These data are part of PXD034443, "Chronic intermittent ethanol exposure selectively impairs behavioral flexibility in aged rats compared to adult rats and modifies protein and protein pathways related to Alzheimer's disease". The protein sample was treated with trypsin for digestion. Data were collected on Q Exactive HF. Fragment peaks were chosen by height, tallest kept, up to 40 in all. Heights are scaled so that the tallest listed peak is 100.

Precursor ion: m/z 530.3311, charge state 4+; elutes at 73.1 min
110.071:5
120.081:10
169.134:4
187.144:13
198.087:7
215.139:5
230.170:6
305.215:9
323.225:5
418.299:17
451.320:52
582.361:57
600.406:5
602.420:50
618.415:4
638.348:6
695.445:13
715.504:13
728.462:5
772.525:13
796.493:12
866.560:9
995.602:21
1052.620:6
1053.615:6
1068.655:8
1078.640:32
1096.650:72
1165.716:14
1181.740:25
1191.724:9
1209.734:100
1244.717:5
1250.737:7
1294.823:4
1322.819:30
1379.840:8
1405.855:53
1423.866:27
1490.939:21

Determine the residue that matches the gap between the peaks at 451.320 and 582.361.
The spacing comes out at 131.041. That corresponds to methionine (M), residue mass 131.040.

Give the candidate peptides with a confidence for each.
[TMTpro]-EK[TMTpro]ETLITIMK[TMTpro] [very strong]

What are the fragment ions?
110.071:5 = n/a
120.081:10 = n/a
169.134:4 = n/a
187.144:13 = int TL-CO
198.087:7 = n/a
215.139:5 = int TL
230.170:6 = n/a
305.215:9 = whole tag
323.225:5 = n/a
418.299:17 = n/a
451.320:52 = y(1)
582.361:57 = y(2)
600.406:5 = n/a
602.420:50 = n/a
618.415:4 = n/a
638.348:6 = n/a
695.445:13 = y(3)
715.504:13 = n/a
728.462:5 = n/a
772.525:13 = n/a
796.493:12 = y(4)
866.560:9 = b(2)
995.602:21 = b(3)
1052.620:6 = n/a
1053.615:6 = n/a
1068.655:8 = a(4)
1078.640:32 = b(4)-H2O
1096.650:72 = b(4)
1165.716:14 = n/a
1181.740:25 = a(5)
1191.724:9 = b(5)-H2O
1209.734:100 = b(5)
1244.717:5 = n/a
1250.737:7 = n/a
1294.823:4 = a(6)
1322.819:30 = b(6)
1379.840:8 = n/a
1405.855:53 = b(7)-H2O
1423.866:27 = b(7)
1490.939:21 = n/a